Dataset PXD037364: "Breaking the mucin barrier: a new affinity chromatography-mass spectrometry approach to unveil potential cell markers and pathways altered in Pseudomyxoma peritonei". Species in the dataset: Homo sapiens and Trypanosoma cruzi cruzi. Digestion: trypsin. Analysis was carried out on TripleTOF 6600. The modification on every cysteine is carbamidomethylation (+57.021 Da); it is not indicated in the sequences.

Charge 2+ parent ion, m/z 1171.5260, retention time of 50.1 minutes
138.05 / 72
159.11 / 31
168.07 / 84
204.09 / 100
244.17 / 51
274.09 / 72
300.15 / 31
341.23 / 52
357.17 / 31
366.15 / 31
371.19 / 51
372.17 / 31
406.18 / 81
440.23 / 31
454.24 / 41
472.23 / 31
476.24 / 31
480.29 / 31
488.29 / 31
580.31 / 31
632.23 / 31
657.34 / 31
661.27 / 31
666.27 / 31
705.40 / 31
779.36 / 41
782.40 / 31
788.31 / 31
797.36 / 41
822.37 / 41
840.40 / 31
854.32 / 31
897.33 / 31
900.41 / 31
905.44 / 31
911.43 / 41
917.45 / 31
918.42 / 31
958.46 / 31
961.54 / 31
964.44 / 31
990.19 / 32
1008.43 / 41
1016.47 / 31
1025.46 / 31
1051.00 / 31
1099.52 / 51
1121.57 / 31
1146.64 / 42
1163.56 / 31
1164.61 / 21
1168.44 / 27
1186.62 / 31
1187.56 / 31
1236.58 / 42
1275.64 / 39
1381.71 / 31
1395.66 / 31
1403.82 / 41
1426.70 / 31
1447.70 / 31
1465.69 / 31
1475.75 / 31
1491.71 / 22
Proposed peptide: no confident match
Precursor neutral mass: 2341.037 Da